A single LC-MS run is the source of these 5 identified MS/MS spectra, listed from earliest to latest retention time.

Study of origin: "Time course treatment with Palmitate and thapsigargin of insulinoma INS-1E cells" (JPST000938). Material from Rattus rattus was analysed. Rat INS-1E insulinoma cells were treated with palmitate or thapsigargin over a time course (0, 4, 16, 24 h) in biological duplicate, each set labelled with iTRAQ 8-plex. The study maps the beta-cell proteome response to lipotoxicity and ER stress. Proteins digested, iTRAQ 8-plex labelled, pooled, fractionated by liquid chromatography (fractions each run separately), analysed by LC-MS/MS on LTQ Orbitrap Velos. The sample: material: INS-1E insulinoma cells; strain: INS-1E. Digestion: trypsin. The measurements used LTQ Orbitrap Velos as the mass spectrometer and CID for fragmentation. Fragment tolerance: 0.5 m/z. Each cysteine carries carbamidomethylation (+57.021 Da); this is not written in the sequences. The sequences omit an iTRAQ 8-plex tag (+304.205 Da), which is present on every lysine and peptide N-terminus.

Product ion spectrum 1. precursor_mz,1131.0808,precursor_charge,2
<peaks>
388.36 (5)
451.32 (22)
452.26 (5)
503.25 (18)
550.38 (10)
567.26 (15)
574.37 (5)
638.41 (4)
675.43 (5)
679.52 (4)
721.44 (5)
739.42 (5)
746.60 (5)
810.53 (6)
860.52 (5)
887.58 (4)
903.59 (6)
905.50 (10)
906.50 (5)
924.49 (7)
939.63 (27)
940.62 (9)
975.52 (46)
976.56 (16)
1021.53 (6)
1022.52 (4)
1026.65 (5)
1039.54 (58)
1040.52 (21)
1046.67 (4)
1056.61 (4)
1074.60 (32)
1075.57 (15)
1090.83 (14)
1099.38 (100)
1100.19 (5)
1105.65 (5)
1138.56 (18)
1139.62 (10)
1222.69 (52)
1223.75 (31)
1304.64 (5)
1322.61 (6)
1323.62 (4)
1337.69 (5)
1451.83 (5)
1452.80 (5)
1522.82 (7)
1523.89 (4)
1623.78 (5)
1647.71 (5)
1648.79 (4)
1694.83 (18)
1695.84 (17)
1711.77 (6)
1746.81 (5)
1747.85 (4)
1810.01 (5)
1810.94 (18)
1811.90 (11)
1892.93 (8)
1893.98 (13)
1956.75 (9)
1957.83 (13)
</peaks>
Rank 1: M[+15.9949]DATANDVPSPYEVK
How sure: 0.99
Calculated monoisotopic mass: 2260.1507 Da
Assigned peaks: [(451.32, "y1"), (550.38, "y2"), (679.52, "y3"), (939.63, "y5"), (1026.65, "y6"), (1222.69, "y8"), (1337.69, "y9"), (1451.83, "y10"), (1522.82, "y11"), (1623.78, "y12"), (1694.83, "y13"), (1810.01, "y14"), (905.50, "y14(2+)"), (452.26, "b1"), (567.26, "b2"), (638.41, "b3"), (739.42, "b4"), (810.53, "b5"), (924.49, "b6"), (1039.54, "b7"), (1138.56, "b8"), (1322.61, "b10"), (1711.77, "b13"), (1810.94, "b14"), (1105.65, "y7-18"), (721.44, "b4-18"), (1021.53, "b7-18"), (1304.64, "b10-18"), (940.62, "y5 iso1"), (1040.52, "b7 iso1"), (1139.62, "b8 iso1"), (1223.75, "y8 iso1"), (1323.62, "b10 iso1"), (1452.80, "y10 iso1"), (1523.89, "y11 iso1"), (1695.84, "y13 iso1"), (1811.90, "b14 iso1")]

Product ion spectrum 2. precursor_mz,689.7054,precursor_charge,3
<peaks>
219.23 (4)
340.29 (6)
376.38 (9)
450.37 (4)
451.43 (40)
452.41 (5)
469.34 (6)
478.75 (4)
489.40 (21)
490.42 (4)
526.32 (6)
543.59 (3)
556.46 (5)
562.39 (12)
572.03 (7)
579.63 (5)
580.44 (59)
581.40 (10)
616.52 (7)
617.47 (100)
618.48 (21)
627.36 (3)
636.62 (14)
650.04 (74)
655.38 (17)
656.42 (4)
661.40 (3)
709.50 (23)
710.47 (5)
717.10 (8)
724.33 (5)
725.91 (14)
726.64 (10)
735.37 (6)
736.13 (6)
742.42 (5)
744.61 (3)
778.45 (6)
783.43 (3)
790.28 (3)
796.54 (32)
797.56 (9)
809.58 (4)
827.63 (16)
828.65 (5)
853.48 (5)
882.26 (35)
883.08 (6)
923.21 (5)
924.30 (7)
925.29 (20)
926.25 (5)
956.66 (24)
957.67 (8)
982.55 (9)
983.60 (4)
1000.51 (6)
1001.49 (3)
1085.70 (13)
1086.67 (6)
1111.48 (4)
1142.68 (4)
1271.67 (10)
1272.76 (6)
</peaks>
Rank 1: ALQPLEEGESEEK
How sure: 0.99
Calculated monoisotopic mass: 2066.0993 Da
Assigned peaks: [(451.43, "y1"), (580.44, "y2"), (709.50, "y3"), (796.54, "y4"), (982.55, "y6"), (1111.48, "y7"), (556.46, "y7(2+)"), (725.91, "y10(2+)"), (376.38, "b1"), (489.40, "b2"), (617.47, "b3"), (827.63, "b5"), (956.66, "b6"), (1085.70, "b7"), (543.59, "b7(2+)"), (1142.68, "b8"), (572.03, "b8(2+)"), (1271.67, "b9"), (636.62, "b9(2+)"), (744.61, "b11(2+)"), (562.39, "y2-18"), (778.45, "y4-18"), (717.10, "y10-18(2+)"), (452.41, "y1 iso1"), (490.42, "b2 iso1"), (581.40, "y2 iso1"), (618.48, "b3 iso1"), (710.47, "y3 iso1"), (797.56, "y4 iso1"), (828.65, "b5 iso1"), (957.67, "b6 iso1"), (983.60, "y6 iso1"), (1086.67, "b7 iso1"), (1272.76, "b9 iso1")]

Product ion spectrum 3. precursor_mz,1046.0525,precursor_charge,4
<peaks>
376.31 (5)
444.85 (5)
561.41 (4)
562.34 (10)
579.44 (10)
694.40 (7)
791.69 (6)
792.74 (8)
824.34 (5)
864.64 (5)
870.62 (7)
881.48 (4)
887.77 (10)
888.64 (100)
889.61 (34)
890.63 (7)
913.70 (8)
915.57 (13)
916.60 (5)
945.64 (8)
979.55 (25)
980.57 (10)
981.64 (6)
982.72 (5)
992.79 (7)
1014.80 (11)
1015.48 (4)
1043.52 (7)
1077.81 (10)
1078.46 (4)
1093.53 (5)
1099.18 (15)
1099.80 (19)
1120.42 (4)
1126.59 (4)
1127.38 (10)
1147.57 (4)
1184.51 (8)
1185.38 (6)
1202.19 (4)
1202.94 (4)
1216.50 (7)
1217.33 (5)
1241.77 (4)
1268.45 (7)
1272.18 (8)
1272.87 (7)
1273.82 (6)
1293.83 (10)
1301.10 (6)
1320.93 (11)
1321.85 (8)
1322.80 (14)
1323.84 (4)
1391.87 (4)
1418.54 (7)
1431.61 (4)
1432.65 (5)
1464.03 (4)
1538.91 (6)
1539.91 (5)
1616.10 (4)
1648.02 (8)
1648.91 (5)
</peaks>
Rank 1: AM[+15.9949]EEM[+15.9949]NGKDLEGENIEIVFAKPPDQK
How sure: 0.90
Calculated monoisotopic mass: 4180.2107 Da
Assigned peaks: [(579.44, "y2"), (694.40, "y3"), (791.69, "y4"), (888.64, "y5"), (444.85, "y5(2+)"), (1320.93, "y6"), (1391.87, "y7"), (1538.91, "y8"), (1268.45, "y17(2+)"), (376.31, "b1"), (1272.87, "b17(2+)"), (561.41, "y2-18"), (870.62, "y5-18"), (889.61, "y5 iso1"), (1321.85, "y6 iso1"), (1539.91, "y8 iso1")]

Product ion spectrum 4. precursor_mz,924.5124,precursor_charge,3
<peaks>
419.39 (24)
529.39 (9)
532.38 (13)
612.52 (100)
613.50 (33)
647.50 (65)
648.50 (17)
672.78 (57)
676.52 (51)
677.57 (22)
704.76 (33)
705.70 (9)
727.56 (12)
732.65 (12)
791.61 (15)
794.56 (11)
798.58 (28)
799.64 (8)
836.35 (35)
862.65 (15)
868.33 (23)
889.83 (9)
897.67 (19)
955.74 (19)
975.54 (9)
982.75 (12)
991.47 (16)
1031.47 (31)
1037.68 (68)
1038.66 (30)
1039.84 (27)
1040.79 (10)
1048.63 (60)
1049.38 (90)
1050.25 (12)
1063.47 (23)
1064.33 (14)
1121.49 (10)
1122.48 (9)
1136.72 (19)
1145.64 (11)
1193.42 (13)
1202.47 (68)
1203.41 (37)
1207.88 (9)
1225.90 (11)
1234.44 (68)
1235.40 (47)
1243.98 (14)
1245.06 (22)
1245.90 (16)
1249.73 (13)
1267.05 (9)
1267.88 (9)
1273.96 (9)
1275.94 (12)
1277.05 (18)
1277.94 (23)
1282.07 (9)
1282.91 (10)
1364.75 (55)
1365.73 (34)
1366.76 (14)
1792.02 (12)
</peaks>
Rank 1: NLDFQDVLDKLADM[+15.9949]GIAIR
How sure: 0.99
Calculated monoisotopic mass: 2770.5149 Da
Assigned peaks: [(529.39, "y5"), (676.52, "y6"), (791.61, "y7"), (862.65, "y8"), (975.54, "y9"), (704.76, "y10(2+)"), (868.33, "y13(2+)"), (1063.47, "y16(2+)"), (419.39, "b1"), (532.38, "b2"), (647.50, "b3"), (794.56, "b4"), (1037.68, "b6"), (1136.72, "b7"), (1249.73, "b8"), (1364.75, "b9"), (955.74, "b11(2+)"), (991.47, "b12(2+)"), (1048.63, "b13(2+)"), (648.50, "b3 iso1"), (677.57, "y6 iso1"), (1038.66, "b6 iso1"), (1365.73, "b9 iso1")]

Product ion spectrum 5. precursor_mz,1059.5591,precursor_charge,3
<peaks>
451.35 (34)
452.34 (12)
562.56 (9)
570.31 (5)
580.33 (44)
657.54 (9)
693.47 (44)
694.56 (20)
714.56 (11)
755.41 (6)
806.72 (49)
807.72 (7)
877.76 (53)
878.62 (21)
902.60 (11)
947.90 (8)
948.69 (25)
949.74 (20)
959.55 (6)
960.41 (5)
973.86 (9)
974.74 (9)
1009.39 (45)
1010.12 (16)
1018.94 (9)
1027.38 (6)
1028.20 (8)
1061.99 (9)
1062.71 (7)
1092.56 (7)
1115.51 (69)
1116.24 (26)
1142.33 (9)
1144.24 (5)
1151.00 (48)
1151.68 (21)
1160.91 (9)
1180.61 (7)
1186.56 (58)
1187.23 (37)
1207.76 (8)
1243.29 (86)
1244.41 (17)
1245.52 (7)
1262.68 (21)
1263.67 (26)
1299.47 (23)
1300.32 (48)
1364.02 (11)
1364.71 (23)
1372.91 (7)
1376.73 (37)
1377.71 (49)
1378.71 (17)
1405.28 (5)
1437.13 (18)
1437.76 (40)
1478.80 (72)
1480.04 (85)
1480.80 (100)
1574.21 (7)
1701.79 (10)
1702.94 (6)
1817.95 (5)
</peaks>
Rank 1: M[+15.9949]VYSTCSLNPVEDEAVIAALLEK
How sure: 0.99
Calculated monoisotopic mass: 3175.6606 Da
Assigned peaks: [(451.35, "y1"), (580.33, "y2"), (693.47, "y3"), (806.72, "y4"), (877.76, "y5"), (948.69, "y6"), (1160.91, "y8"), (714.56, "b3"), (902.60, "b5"), (1062.71, "b6"), (1262.68, "b8"), (1376.73, "b9"), (1701.79, "b12"), (973.86, "b14(2+)"), (1009.39, "b15(2+)"), (1115.51, "b17(2+)"), (1151.00, "b18(2+)"), (1186.56, "b19(2+)"), (1299.47, "b21(2+)"), (1364.02, "b22(2+)"), (694.56, "y3 iso1"), (807.72, "y4 iso1"), (878.62, "y5 iso1"), (1702.94, "b12 iso1")]